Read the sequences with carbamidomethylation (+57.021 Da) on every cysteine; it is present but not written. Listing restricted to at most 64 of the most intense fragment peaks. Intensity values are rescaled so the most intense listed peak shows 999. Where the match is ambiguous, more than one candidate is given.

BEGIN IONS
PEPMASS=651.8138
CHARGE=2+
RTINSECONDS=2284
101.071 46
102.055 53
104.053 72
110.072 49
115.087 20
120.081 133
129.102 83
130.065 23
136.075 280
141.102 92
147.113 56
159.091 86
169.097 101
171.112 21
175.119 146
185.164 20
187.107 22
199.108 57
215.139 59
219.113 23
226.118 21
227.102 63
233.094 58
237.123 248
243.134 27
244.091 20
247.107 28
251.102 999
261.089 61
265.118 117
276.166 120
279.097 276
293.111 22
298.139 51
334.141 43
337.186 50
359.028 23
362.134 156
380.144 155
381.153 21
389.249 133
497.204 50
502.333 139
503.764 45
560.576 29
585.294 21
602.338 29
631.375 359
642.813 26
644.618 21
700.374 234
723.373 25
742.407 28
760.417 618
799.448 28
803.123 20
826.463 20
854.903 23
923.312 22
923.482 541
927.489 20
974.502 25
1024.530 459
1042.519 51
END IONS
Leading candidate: DYTYEELLTR
Certainty: very high, 99%
Alternative assignments: none found
Formula: C58H87N13O21
Precursor error: -0.7 ppm
Bonds covered: 8 of 9
Peak assignments: 102.055 -> imm E | 136.075 -> imm Y | 175.119 -> y1 | 215.139 -> internal LT | 237.123 -> internal YT-CO | 243.134 -> internal EL | 247.107 -> internal YT-H2O | 251.102 -> a2 | 261.089 -> b2-H2O | 265.118 -> internal YT | 276.166 -> y2 | 279.097 -> b2 | 293.111 -> internal YE | 362.134 -> b3-H2O | 380.144 -> b3 | 389.249 -> y3 | 502.333 -> y4 | 503.764 -> y8-H2O^2+ | 585.294 -> y9-H2O^2+ | 631.375 -> y5 | 642.813 -> prec-H2O^2+ | 742.407 -> y6-H2O | 760.417 -> y6 | 923.482 -> y7 | 1024.530 -> y8

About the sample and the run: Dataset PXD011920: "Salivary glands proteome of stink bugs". Conditions of this sample: material: salivary glands (mature females); extract: soluble protein, trypsin digest. Cleavage enzyme: trypsin. The instrument was Q Exactive Plus.